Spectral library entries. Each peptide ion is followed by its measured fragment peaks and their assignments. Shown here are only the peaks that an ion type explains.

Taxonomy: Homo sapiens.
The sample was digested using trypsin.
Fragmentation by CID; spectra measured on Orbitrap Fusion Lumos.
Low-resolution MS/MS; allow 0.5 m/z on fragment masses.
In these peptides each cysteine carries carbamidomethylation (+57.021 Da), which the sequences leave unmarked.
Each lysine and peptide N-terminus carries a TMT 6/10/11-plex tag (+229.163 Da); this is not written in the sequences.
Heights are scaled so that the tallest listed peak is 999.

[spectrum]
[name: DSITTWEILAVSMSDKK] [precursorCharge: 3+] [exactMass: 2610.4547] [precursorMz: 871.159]
345.21 ... 111 b1
367.49 ... 999 y2²⁺
376.27 ... 133 y1
432.20 ... 96 b2
545.28 ... 152 b3
577.33 ... 232 y6²⁺
588.67 ... 310 b8²⁺
644.91 ... 340 b9²⁺
662.87 ... 233 y8²⁺
719.34 ... 151 y9²⁺ or a5
733.54 ... 216 y2
747.35 ... 218 b5
748.30 ... 124 b5 M+1
775.38 ... 101 y10²⁺
839.82 ... 132 y11²⁺
933.26 ... 233 y12²⁺ or b6
935.42 ... 246 y4
936.42 ... 113 y4 M+1
1062.62 ... 521 b7
1063.64 ... 382 b7 M+1
1066.59 ... 108 y5
1134.60 ... 101 y16²⁺
1153.61 ... 310 y6
1175.55 ... 129 b8
1252.67 ... 115 y7
1288.74 ... 93 b9
1323.81 ... 78 y8
Certainty: 0.99

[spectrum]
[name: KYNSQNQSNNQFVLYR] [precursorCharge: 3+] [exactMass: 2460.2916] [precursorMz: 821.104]
338.25 ... 67 y2
432.94 ... 129 b3²⁺
451.27 ... 179 y3
452.29 ... 59 y3 M+1
476.49 ... 92 b4²⁺
540.50 ... 303 b5²⁺
550.30 ... 102 y4
587.50 ... 52 b1
597.66 ... 477 b6²⁺
661.61 ... 530 b7²⁺
697.30 ... 171 y5
698.36 ... 67 y5 M+1
705.27 ... 209 b8²⁺
750.39 ... 33 b2
762.35 ... 258 b9²⁺
807.47 ... 34 y6-H2O
810.16 ... 999 b10-H2O²⁺
864.45 ... 48 b3
883.45 ... 376 b11²⁺
939.57 ... 112 y7
951.60 ... 37 b4
1006.35 ... 294 b13²⁺
1053.51 ... 125 y8
1079.58 ... 49 b5
1140.59 ... 243 y9
1141.62 ... 182 y9 M+1
1144.38 ... 218 b15²⁺
1193.73 ... 37 b6
1268.65 ... 63 y10
1382.65 ... 38 y11
Certainty: 0.99